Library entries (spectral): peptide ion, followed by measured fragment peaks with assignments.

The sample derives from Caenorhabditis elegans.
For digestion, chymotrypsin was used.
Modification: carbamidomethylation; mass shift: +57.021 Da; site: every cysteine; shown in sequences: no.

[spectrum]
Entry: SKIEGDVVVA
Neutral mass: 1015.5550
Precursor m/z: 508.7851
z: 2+
120.08[5]
129.10[22]
166.09[11]
171.15[7] [VV-CO internal]
189.12[62] [y2]
199.14[6] [VV internal]
201.12[5]
216.13[16] [b2]
272.12[8] [GDV internal]
302.10[6] [EGD internal]
311.21[7] [b3-H2O]
315.20[5]
329.22[11] [b3]
355.16[6]
371.19[6] [GDVV internal]
373.17[6]
383.16[6]
401.17[13] [EGDV internal]
415.18[9] [IEGD internal]
428.29[11]
458.26[10] [b4]
482.23[6]
486.26[5]
500.24[13]
514.25[10]
515.28[6] [b5]
584.31[7]
612.30[14] [b6-H2O]
616.30[9]
630.31[42] [b6]
670.34[10] [y7-H2O]
684.36[7]
701.38[17] [a7]
711.37[19] [b7-H2O]
715.36[11]
729.38[100] [b7]
783.43[8] [y8-H2O]
800.45[17] [a8]
810.44[15] [b8-H2O]
828.45[58] [b8]
Probability correct: 0.99